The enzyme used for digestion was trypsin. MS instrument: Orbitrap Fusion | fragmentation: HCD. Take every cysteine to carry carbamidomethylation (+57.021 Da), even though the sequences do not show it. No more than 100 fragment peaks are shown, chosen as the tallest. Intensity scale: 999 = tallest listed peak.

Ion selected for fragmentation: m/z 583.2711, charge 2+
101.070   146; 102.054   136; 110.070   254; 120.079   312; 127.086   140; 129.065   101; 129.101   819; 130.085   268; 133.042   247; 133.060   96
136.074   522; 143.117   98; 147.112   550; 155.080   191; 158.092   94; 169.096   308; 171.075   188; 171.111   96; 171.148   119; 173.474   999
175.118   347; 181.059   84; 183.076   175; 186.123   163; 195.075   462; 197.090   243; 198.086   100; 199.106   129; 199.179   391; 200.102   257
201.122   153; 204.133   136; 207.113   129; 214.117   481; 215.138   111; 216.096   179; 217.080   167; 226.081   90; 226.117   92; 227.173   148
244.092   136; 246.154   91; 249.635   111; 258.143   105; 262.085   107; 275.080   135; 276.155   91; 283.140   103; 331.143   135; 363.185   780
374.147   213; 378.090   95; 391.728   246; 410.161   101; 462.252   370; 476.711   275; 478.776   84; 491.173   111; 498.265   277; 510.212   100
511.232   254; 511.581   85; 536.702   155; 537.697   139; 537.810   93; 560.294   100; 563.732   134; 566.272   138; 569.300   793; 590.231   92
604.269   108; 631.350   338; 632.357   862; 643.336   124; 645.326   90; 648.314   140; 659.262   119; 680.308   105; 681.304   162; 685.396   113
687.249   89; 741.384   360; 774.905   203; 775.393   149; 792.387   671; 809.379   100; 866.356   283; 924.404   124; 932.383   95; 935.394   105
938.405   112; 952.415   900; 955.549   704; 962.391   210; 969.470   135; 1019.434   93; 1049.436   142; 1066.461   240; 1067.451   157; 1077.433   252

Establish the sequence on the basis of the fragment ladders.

For the precursor at m/z 583.2711 in charge state 2+, the neutral mass is 1164.528 Da.

y series, read from the C-terminus, starting from water plus a proton (19.018):
y1 147.112: +128.094 = K
y2 276.155: +129.043 = E
y3 363.185: +87.030 = S
y4 462.252: +99.067 = V
y6 632.357: +170.105 = a gap that could be A + V, or G + L/I
y7 792.387: +160.030 = C(+57.02)
y8 952.415: +160.028 = C(+57.02)
y9 1066.461: +114.046 = N
How far from the last y ion to MH+? 99.07 = V

b series (read from the N-terminus; start 1.007, a proton):
b2 214.117: +213.110 = a gap that could be G + R, or N + V
b3 374.147: +160.030 = C(+57.02)

Partial sequence: VNCC[170.105 Da]VSEK.

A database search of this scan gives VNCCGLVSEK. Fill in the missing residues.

Gap 170.105 -> GL (170.106)
Peptide mass: 1164.527 Da (calculated).

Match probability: 99%
Peak identities: 102.05 = Imm-E, 129.10 = y1-H2O, 130.09 = y1-NH3, 133.04 = Imm-C(cam), 147.11 = y1, 186.12 = a2, 197.09 = b2-NH3, 214.12 = b2, 258.14 = y2-H2O, 276.16 = y2, 331.14 = int. CGL, 363.19 = y3, 374.15 = b3, 378.09 = int. CCG, 462.25 = y4, 476.71 = y8++, 491.17 = int. CCGL, 632.36 = y6, 687.25 = b6-NH3, 792.39 = y7, 935.39 = y8-NH3, 952.42 = y8, 1049.44 = y9-NH3, 1066.46 = y9